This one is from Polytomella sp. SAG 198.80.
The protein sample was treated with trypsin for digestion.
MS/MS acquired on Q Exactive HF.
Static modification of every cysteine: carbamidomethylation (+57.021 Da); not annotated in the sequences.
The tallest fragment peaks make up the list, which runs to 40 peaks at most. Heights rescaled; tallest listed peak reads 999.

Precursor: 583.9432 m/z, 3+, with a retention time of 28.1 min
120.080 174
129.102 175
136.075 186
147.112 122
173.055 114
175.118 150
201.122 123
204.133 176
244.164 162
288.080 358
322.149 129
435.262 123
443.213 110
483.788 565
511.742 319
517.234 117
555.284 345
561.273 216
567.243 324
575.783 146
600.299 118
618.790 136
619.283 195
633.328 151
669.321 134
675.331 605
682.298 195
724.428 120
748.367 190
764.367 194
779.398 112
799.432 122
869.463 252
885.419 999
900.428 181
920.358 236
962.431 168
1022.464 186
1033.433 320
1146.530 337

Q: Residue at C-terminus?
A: It is lysine (K).

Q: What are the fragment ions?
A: 885.419 is y8; 675.331 is y12^2; 288.080 is b3; 511.742 is y9^2; 561.273 is y10^2; 748.367 is y7; 204.133 is y2; 129.102 is y1-H2O; 618.790 is y11^2; 147.112 is y1; 173.055 is b2; 443.213 is y8^2

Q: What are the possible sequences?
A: DGDLLDVHHDMNALGK [0.99]

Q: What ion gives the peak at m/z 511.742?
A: Identity of m/z 511.742: y9^2 - the last 9 residues (HHDMNALGK), charge 2+.

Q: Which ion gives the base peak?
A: mz=885.419; ion=y8; description=the last 8 residues (HDMNALGK), charge 1+

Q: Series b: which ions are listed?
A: b2 and b3.